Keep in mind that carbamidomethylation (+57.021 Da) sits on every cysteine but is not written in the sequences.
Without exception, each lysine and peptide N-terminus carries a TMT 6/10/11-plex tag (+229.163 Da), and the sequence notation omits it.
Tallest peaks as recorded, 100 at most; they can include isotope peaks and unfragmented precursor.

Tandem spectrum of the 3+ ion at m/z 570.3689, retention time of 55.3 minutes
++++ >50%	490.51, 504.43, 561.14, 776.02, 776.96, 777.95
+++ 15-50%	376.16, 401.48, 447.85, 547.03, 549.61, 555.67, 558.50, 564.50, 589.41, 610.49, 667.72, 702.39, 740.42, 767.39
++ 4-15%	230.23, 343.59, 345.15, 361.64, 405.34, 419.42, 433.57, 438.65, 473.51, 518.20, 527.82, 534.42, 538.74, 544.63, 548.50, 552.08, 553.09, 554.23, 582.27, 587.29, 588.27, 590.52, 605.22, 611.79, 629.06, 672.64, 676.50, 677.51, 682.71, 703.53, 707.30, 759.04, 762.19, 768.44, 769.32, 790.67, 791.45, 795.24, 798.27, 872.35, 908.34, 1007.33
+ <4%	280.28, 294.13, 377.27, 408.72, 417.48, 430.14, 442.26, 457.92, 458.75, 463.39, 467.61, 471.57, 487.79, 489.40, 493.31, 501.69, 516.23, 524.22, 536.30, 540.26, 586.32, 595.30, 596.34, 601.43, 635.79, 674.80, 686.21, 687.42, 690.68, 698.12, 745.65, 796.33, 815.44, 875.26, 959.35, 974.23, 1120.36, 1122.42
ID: KYSGLIVNK
Est. probability: 99%
Mods: only the fixed ones; Elemental formula: C71[13C]12H140N15[15N]3O19; Precursor error: -0.4 ppm; Explained intensity: 44%; Bond coverage: 6 of 8; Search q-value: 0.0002; Organism: Homo sapiens
Matched peaks:
490.51,y2
561.14,b6^2+
504.43,b5^2+
589.41,y3
610.49,b7^2+
447.85,b4^2+
376.16,y1
667.72,b8^2+
564.50,p-H2O^3+
702.39,y4
419.42,b3^2+
552.08,b6-H2O^2+
438.65,b4-H2O^2+
590.52,y3 M+1
703.53,y4 M+1
815.44,y5
377.27,y1 M+1

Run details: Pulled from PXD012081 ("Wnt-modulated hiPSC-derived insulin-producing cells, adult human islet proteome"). The specimen is from Homo sapiens. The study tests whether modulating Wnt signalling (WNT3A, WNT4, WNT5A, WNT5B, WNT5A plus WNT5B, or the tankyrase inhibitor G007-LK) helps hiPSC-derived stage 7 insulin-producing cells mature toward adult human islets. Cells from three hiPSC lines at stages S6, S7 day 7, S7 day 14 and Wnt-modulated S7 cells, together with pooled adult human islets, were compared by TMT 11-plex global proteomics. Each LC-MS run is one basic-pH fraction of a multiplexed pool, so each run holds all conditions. Experimental condition: run type: fraction series; material: hiPSC-derived pancreatic endocrine cells and adult pancreatic islets (mixed in TMT pool); extract: basic pH reversed-phase peptide fraction. Proteins were subjected to digestion with trypsin. The instrument was Orbitrap Fusion, and the fragmentation method was CID. Expect fragment mass errors of up to 0.5 m/z.